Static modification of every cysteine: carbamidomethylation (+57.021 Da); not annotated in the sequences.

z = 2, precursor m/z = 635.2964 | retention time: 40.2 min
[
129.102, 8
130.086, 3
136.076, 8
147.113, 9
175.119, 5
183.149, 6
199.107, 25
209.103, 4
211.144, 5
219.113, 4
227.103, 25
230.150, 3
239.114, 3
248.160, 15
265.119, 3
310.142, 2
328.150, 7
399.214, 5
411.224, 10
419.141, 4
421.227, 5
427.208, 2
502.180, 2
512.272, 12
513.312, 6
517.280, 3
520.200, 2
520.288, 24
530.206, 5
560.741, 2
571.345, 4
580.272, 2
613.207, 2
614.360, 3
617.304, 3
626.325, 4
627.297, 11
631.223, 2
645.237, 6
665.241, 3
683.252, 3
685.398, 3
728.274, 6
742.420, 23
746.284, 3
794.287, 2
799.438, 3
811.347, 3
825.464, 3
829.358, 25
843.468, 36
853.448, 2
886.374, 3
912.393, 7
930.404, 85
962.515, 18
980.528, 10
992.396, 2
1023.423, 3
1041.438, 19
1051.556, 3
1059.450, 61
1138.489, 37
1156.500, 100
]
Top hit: IPETSDDTYTK
Probability correct: 99%
Mods: none; Molecular formula: C54H84N12O23; Monoisotopic mass: 1268.5772 Da; Matched intensity: 70%; Bond coverage: 9 of 10; Precursor neutral mass: 1268.578 Da; Order not shown by the fragments: S5-D6
Fragment assignments: 147.113 = y1, 248.160 = y2, 411.224 = y3, 512.272 = y4, 627.297 = y5, 829.358 = y7, 930.404 = y8, 1059.450 = y9, 1156.500 = y10, 211.144 = b2, 129.102 = y1-H2O, 130.086 = y1-NH3, 230.150 = y2-H2O, 811.347 = y7-H2O, 912.393 = y8-H2O, 1041.438 = y9-H2O, 1138.489 = y10-H2O, 183.149 = a2, 199.107 = PE-CO internal, 227.103 = PE internal, 265.119 = TY internal, 310.142 = PET-H2O internal, 328.150 = PET internal, 419.141 = TSDD internal, 530.206 = PETSD internal, 645.237 = PETSDD internal, 136.076 = imm(Y)

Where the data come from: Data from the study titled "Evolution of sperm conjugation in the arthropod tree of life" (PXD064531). Conditions of this sample: organism: Cuerna striata; material: spermatostyles (pooled from several males); extract: SDS-PAGE gel slice, in-gel tryptic digest; fraction: gel slice 4. The enzyme used for digestion was trypsin. The instrument in this experiment was Orbitrap Fusion Lumos.